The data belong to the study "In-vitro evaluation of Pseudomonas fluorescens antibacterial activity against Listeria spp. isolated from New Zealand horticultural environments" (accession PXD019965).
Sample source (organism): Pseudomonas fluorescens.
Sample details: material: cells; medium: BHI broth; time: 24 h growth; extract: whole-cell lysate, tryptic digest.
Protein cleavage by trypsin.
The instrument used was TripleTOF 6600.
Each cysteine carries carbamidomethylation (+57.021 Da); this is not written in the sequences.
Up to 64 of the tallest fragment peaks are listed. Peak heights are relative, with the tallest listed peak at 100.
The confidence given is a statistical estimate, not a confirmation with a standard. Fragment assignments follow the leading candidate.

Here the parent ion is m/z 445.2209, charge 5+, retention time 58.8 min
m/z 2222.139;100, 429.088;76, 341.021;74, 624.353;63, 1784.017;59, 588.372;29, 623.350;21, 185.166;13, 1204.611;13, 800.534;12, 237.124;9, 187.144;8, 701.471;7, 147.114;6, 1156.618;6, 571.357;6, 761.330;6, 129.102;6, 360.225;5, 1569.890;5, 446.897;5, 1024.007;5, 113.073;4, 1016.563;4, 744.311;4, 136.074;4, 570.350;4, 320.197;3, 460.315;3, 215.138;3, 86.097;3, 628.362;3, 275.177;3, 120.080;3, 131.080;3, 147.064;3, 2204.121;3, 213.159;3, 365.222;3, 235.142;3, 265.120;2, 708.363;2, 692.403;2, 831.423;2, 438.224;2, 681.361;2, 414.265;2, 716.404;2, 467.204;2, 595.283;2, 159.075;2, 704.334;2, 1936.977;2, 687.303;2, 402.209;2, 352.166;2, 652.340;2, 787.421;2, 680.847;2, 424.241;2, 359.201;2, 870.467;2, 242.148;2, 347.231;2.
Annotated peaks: y_11 = 1204.61, y_1 = 147.11, y_1-H2O = 129.10, y_19-NH3²⁺ = 1024.01, y_9 = 1016.56, imm Y = 136.07, imm L/I = 86.10, imm F = 120.08, a_2 = 131.08, y_3 = 365.22, y_7 = 831.42, y_6 = 716.40, b_2 = 159.08, y_11³⁺ = 402.21, y_12²⁺ = 652.34, y_13²⁺ = 680.85
Candidates, best first:
1. GTQFHAGYGVGMGKDHTLFAK	probable, 90%
Molecular formula: C100H148N28O28S; Theoretical neutral mass: 2221.0739 Da; Intensity explained: 9%; Taxon: Pseudomonas fluorescens; Precursor neutral mass: 2221.068 Da